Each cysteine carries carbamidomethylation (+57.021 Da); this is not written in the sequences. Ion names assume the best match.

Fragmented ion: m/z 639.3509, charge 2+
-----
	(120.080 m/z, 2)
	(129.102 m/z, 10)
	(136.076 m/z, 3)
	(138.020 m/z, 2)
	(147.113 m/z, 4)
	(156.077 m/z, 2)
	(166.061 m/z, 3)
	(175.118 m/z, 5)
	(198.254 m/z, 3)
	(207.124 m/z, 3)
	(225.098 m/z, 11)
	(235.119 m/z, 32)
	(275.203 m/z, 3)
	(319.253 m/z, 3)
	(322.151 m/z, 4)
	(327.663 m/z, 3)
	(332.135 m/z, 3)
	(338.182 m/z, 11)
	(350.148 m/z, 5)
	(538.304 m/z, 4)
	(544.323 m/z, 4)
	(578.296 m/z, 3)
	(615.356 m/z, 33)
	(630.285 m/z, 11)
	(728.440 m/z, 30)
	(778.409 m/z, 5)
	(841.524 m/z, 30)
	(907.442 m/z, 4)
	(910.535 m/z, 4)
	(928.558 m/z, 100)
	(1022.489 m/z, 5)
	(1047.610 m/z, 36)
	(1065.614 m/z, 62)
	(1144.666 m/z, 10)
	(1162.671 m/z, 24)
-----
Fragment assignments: 175.12 (y1 +R), 544.32 (y5), 615.36 (y6 +A), 728.44 (y7 +I), 841.52 (y8 +L), 928.56 (y9 +S), 1065.61 (y10 +H), 1162.67 (y11 +P), 350.15 (b3 +DPH), 1047.61 (y10-H2O), 1144.67 (y11-H2O), 332.14 (b3-H2O), 322.15 (a3), 207.12 (int(PH-CO)), 225.10 (int(HS)), 235.12 (int(PH)), 338.18 (int(HSL))
Suggested sequence: DPHSLIAANALR (high)
Protein: Uncharacterized protein LOC113508679 (LOC113508679, A0A7E5X558)
Protein's organism: Trichoplusia ni
Order not shown by the fragments: A8-L11

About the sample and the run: Organisms in this study: Spodoptera frugiperda and Trichoplusia ni. Conditions of this sample: strain: High Five; material: cells; extract: tryptic peptides, high pH reversed-phase prefractionated; method: MaxQuant Andromeda peak list, HCD FTMS. The digest was prepared with trypsin. Where isotope peaks gave a fragment's charge, it was converted to its singly charged m/z.